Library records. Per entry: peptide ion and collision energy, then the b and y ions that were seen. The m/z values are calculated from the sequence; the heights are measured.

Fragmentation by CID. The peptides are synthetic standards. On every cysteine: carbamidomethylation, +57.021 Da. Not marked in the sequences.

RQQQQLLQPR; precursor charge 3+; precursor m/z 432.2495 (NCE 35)
-----
895.511 1% b7,
882.516 1% y7,
782.427 7% b6,
754.457 5% y6,
669.343 14% b5,
626.398 25% y5,
569.820 5% y9++,
560.815 6% b9++,
541.284 9% b4,
513.314 73% y4,
512.288 29% b8++,
505.791 11% y8++,
448.259 33% b7++,
413.226 28% b3,
400.230 60% y3,
391.717 100% b6++,
377.732 24% y6++,
335.175 45% b5++,
313.703 6% y5++,
285.167 6% b2,
272.172 23% y2,
271.146 12% b4++,
257.161 14% y4++,
207.116 1% b3++,
175.119 9% y1,
143.087 1% b2++
-----

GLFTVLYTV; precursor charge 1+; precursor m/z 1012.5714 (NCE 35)
-----
895.492 89% b8,
842.466 2% y7,
794.445 100% b7,
695.397 7% y6,
631.381 33% b6,
594.350 4% y5,
518.297 13% b5,
495.281 1% y4,
419.229 1% b4,
382.197 1% y3,
318.181 1% b3
-----

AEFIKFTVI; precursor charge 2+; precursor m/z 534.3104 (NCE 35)
-----
996.576 1% y8,
936.519 100% b8,
867.534 71% y7,
837.451 20% b7,
736.403 6% b6,
720.465 23% y6,
607.381 27% y5,
589.334 7% b5,
498.792 2% y8++,
479.286 9% y4,
468.763 27% b8++,
461.239 24% b4,
434.271 21% y7++,
419.229 3% b7++,
348.155 17% b3,
332.218 1% y3,
304.194 1% y5++,
295.171 1% b5++,
231.170 9% y2,
201.087 27% b2
-----

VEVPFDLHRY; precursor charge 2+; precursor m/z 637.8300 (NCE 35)
-----
1175.584 1% y9,
1093.579 1% b9,
1046.542 7% y8,
947.473 100% y7,
937.478 5% b8,
850.421 6% y6,
800.419 2% b7,
703.352 10% y5,
687.335 2% b6,
588.325 13% y4,
588.296 13% y9++,
572.308 2% b5,
547.293 15% b9++,
523.775 89% y8++,
475.241 26% y3,
474.240 84% y7++,
469.243 1% b8++,
425.714 3% y6++,
425.239 3% b4,
352.180 1% y5++,
338.182 7% y2,
328.187 12% b3,
229.118 28% b2,
182.081 1% y1
-----

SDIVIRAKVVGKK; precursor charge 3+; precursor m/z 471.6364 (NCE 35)
-----
1325.863 1% y12,
1138.694 1% b11,
1081.673 1% b10,
982.604 1% b9,
885.599 1% y8,
883.536 4% b8,
755.441 3% b7,
729.498 12% y7,
684.404 14% b6,
663.435 11% y12++,
658.461 5% y6,
633.898 100% b12++,
605.922 40% y11++,
549.380 43% y10++,
541.340 21% b10++,
530.366 15% y5,
528.303 4% b5,
499.845 31% y9++,
491.806 9% b9++,
443.303 14% y8++,
442.272 7% b8++,
431.298 14% y4,
415.219 10% b4,
378.224 1% b7++,
365.253 4% y7++,
332.229 10% y3,
316.150 11% b3,
275.208 1% y2,
265.687 2% y5++,
216.152 1% y4++,
203.066 7% b2,
147.113 8% y1
-----